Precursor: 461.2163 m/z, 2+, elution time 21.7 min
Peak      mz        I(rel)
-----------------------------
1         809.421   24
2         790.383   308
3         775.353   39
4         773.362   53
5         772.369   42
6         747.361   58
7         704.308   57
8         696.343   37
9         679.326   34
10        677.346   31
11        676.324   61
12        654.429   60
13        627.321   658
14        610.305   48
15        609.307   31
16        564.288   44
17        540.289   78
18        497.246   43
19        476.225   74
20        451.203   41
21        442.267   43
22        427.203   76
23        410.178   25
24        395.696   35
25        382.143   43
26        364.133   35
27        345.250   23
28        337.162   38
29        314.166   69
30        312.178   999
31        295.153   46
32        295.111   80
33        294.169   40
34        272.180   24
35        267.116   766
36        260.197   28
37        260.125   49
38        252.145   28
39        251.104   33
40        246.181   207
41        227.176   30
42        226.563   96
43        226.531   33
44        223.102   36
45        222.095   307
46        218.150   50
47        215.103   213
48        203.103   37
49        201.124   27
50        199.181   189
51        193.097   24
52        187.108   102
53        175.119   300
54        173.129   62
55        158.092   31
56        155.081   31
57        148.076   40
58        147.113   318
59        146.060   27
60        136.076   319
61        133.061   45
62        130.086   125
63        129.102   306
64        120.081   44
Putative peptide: MYSIDHR (very strong, 99%)
Modifications: none | Molecular formula: C39H60N12O12S | Calculated monoisotopic mass: 920.4174 Da | Precursor error: +0.7 ppm | Intensity explained: 57% | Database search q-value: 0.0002 | Protein's organism: Fervidobacterium pennivorans | Measured neutral mass: 920.418 Da | Order not shown by the fragments: none
Interpreted peaks: imm. Y at 136.076 | y1-NH3+ at 158.092 | int SI-CO at 173.129 | y1+ at 175.119 | int SI at 201.124 | int YS at 251.104 | a2+ at 267.116 | y2-H2O+ at 294.169 | b2+ at 295.111 | y2-NH3+ at 295.153 | y2+ at 312.178 | y5++ at 314.166 | b3-H2O+ at 364.133 | b3+ at 382.143 | y6++ at 395.696 | y3-NH3+ at 410.178 | y3+ at 427.203 | y4+ at 540.289 | y5-H2O+ at 609.307 | y5+ at 627.321 | y6-H2O+ at 772.369 | y6-NH3+ at 773.362 | y6+ at 790.383

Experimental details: Organism: Fervidobacterium pennivorans DSM 9078. Experimental condition: strain: DSM 9078; genome: CP003260. Protease used: trypsin. The data come from Orbitrap Exploris 480.